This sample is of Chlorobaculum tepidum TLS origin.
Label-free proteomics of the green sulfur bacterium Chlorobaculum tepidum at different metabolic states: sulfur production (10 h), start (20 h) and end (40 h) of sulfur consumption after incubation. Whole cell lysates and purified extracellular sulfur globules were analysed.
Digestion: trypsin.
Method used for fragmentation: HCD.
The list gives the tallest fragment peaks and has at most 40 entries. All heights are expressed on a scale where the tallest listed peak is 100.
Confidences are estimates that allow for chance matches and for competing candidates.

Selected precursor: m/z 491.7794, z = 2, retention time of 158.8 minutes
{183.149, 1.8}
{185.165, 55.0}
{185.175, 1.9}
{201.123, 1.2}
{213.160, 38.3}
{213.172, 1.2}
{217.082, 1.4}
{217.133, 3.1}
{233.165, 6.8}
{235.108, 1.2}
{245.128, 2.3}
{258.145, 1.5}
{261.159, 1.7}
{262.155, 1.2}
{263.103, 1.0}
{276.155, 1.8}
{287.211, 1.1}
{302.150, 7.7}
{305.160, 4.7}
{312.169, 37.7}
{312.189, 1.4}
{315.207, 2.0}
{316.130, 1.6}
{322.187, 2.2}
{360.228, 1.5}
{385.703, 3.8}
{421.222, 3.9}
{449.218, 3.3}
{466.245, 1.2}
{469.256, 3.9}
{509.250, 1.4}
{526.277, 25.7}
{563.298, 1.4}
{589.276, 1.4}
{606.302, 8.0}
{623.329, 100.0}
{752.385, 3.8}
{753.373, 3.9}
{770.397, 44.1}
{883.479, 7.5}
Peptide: VLFPGFFR
Est. probability: 0.99
Chemical formula: C51H71N11O9; Calculated mass: 981.5436 Da; Precursor mass error: +0.6 ppm; Cleavages seen: 6 of 7; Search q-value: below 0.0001; Source protein: DNA topoisomerase 1 (topA, Q8KGB3); Position in protein: 421-428; Organism: Chlorobaculum tepidum; Observed mass: 981.544 Da; Residues the ladder does not order: F7-R8
Peak annotations:
ion	m/z
y2	322.187
y3	469.256
y4	526.277
y5	623.329
y5^2	312.169
y6	770.397
y6^2	385.703
y7	883.479
b2	213.160
b3	360.228
y2-NH3	305.160
y4-NH3	509.250
y5-NH3	606.302
y6-NH3	753.373
a2	185.165
internal FP-CO	217.133
internal LF-CO	233.165
internal FP	245.128
internal LF	261.159
internal FPG	302.150
internal FPGF	449.218